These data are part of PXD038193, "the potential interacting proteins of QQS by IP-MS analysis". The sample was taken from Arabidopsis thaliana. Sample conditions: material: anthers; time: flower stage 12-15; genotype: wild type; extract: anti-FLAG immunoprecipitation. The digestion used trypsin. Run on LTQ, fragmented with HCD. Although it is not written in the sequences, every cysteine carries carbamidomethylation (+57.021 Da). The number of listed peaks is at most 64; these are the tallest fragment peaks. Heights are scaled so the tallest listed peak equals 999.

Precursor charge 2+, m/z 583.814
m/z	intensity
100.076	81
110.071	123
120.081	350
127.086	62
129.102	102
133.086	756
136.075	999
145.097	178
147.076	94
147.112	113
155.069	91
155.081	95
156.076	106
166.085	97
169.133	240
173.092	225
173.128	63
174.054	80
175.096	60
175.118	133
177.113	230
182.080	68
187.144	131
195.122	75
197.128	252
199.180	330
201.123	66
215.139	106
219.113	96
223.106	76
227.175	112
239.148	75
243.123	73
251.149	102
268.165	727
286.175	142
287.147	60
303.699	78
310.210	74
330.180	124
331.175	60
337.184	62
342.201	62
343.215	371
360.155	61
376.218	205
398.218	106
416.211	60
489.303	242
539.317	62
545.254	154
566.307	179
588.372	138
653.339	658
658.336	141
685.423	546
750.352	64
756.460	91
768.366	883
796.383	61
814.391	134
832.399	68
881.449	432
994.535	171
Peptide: ATLIDSPFFR [99%]
PTMs: none
Chemical formula: C55H83N13O15
Calculated mass: 1165.6132 Da
Share of listed intensity explained: 36%
Precursor neutral mass: 1165.613 Da
Annotation: 120.081 immonium F, 145.097 a2, 155.081 b2-H2O, 173.092 b2, 175.118 y1, 268.165 b3-H2O, 286.175 b3, 342.201 LID internal, 566.307 y4, 653.339 y5, 750.352 y6-H2O, 768.366 y6, 881.449 y7, 994.535 y8
Likely also present: IHFM[Oxidation]LSSYAPVISAAK (3+, m/z 584.31): 147.112 y1, 251.149 b2, 376.218 y4, 398.218 b3, 489.303 y5, 545.254 b4, 588.372 y6, 658.336 b5, 685.423 y7, 756.460 y8, 832.399 b7